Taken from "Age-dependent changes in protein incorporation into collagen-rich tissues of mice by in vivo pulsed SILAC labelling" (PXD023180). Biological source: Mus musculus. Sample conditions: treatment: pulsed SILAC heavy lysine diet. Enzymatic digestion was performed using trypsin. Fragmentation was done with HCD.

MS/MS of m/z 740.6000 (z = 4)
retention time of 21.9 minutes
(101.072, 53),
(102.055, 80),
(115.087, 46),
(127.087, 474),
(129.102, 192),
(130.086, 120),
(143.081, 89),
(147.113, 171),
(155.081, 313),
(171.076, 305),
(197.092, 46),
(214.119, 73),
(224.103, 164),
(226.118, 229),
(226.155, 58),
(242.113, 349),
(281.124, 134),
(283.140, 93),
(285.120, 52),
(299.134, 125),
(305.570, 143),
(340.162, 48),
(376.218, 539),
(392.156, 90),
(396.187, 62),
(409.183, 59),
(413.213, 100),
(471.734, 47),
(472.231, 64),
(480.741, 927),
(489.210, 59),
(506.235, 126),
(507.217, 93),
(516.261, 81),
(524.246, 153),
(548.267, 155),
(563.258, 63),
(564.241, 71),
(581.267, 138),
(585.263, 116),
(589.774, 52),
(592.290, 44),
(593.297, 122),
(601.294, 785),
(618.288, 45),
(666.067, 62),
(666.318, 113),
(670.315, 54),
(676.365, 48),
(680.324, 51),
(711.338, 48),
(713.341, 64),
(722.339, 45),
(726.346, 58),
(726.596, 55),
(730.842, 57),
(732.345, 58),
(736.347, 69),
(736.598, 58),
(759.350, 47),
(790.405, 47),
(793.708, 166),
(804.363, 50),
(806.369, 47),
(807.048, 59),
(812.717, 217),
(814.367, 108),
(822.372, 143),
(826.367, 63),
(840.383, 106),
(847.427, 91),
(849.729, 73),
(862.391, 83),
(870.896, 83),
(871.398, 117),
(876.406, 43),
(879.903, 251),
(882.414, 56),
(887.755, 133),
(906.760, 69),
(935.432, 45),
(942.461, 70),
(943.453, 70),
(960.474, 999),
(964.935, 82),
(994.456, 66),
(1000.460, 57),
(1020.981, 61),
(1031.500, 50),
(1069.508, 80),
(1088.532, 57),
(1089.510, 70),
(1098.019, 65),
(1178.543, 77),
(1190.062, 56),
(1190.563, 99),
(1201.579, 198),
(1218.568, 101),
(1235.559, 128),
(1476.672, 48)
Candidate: GPSGPQGPSGPP(+15.99)GPKGNSGEP(+15.99)GAP(+15.99)GNKGDTGAK
Assignment confidence: moderate, 65%
Competing matches: none close
Neutral mass: 2958.371 Da
Matched peaks:
  101.072 immonium Q
  102.055 immonium E
  127.087 a2+
  129.102 y1-H2O+
  130.086 y1-NH3+
  143.081 internal P(+15.99)G-CO
  147.113 y1+
  155.081 b2+
  171.076 internal P(+15.99)G
  214.119 a3+
  224.103 b3-H2O+
  226.118 internal PQ
  226.155 internal PK
  242.113 b3+
  281.124 b4-H2O+
  283.140 internal GPQ
  285.120 internal P(+15.99)GN
  299.134 b4+
  340.162 internal GPQG
  376.218 y4+
  396.187 b5+
  413.213 internal P(+15.99)GNK
  471.734 y10-H2O++
  472.231 y10-NH3++
  480.741 y10++
  506.235 b6-H2O+
  507.217 b6-NH3+
  516.261 y11++
  524.246 b6+
  548.267 y6+
  563.258 b7-H2O+
  564.241 b7-NH3+
  581.267 b7+
  585.263 internal P(+15.99)GNKGD
  592.290 y13-H2O++
  601.294 y13++
  676.365 y7+
  680.324 y30++++
  713.341 y23+++
  726.346 y32++++
  726.596 y32++++ isotope
  732.345 y24+++
  736.347 p-NH3++++
  736.598 p-NH3++++ isotope
  790.405 y8+
  793.708 y26+++
  804.363 b10-H2O+
  812.717 y27+++
  814.367 y18-H2O++
  822.372 b10+
  847.427 y9+
  870.896 b20-H2O++
  871.398 b20-NH3++
  879.903 b20++
  887.755 y29+++
  906.760 y30+++
  942.461 y10-H2O+
  943.453 y10-NH3+
  960.474 y10+
  964.935 b22++
  1000.460 b23++
  1020.981 y22++
  1069.508 y23++
  1088.532 y12+
  1098.019 y24++
  1190.062 y26++
  1190.563 y26++ isotope
  1201.579 y13+
  1218.568 y27++